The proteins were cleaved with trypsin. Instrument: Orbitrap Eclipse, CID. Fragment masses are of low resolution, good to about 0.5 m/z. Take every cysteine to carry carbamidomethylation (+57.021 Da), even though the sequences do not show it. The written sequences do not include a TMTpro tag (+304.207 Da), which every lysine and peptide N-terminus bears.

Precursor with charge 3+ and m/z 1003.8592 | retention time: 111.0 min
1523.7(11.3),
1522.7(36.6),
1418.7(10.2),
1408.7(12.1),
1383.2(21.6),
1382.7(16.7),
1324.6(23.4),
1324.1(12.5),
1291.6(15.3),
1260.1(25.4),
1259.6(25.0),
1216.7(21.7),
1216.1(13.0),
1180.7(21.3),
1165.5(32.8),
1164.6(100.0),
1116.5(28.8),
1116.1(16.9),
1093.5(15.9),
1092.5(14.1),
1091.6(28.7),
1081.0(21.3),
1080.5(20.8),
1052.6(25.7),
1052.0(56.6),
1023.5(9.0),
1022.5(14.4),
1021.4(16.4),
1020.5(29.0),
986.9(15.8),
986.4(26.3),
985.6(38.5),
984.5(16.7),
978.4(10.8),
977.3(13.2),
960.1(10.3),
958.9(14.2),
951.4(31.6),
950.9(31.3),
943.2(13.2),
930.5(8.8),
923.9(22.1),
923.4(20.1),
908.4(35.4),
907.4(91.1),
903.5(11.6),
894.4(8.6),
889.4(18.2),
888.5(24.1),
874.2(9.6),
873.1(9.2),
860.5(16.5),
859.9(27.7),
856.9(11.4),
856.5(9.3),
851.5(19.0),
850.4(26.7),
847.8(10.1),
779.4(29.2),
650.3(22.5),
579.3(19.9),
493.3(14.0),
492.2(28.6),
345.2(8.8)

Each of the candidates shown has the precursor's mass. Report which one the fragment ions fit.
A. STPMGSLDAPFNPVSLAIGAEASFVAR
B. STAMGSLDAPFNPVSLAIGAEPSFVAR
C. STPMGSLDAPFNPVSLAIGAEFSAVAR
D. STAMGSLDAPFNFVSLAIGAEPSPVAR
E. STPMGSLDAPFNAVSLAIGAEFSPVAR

A, STPMGSLDAPFNPVSLAIGAEASFVAR. Per candidate, the matched b and y ions number 20 for A, 7 for B, 18 for C, 6 for D and 11 for E.

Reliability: high
Fragment assignments: 345.2: y3, 492.2: y4, 579.3: y5, 650.3: y6, 779.4: y7, 850.4: y8, 907.4: y9, 1020.5: y10, 1091.6: y11, 1291.6: y13, 923.4: y18^2+, 958.9: y19^2+, 1093.5: b8, 1164.6: b9, 1408.7: b11, 1522.7: b12, 859.9: b14^2+, 903.5: b15^2+, 1052.0: b18^2+, 1081.0: b19^2+, 1116.1: b20^2+, 1180.7: b21^2+, 1216.1: b22^2+, 1260.1: b23^2+, 1383.2: b25^2+, 1418.7: b26^2+, 951.4: b16-18^2+, 908.4: y9 M+1, 1021.4: y10 M+1, 1092.5: y11 M+1, 1165.5: b9 M+1, 1523.7: b12 M+1